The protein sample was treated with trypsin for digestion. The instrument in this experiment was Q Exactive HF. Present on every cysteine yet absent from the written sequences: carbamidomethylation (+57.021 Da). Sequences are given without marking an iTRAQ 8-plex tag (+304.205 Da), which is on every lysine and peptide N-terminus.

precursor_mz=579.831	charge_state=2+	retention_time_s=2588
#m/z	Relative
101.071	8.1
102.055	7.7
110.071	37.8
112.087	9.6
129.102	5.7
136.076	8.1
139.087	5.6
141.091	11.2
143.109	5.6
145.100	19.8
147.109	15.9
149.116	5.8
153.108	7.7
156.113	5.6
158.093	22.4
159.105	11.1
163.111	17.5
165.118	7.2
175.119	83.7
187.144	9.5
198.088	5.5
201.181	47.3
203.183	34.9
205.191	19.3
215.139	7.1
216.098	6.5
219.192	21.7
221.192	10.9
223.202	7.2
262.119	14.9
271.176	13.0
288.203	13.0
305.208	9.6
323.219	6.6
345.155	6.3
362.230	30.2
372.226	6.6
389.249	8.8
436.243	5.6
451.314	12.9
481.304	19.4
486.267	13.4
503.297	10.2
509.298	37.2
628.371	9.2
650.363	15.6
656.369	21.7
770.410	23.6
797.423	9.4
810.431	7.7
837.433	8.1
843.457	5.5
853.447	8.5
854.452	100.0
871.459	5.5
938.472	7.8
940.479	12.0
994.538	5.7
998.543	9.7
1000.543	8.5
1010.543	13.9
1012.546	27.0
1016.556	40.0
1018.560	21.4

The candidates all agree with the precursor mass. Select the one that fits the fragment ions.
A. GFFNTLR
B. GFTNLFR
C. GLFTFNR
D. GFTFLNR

A, sequence GFFNTLR.

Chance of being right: 99%
Marked peaks:
175.119,y_1 +R
288.203,y_2 +L
389.249,y_3 +T
503.297,y_4 +N
650.363,y_5 +F
797.423,y_6 +F
362.230,b_1 +G
509.298,b_2 +F
656.369,b_3 +F
770.410,b_4 +N
871.459,b_5 +T
158.093,y_1-NH3
271.176,y_2-NH3
372.226,y_3-NH3
486.267,y_4-NH3
853.447,b_5-H2O
854.452,b_5-NH3
481.304,a_2
628.371,a_3
187.144,internal TL-CO
198.088,internal NT-H2O
215.139,internal TL
216.098,internal NT
262.119,internal FN
112.087,immonium R-NH3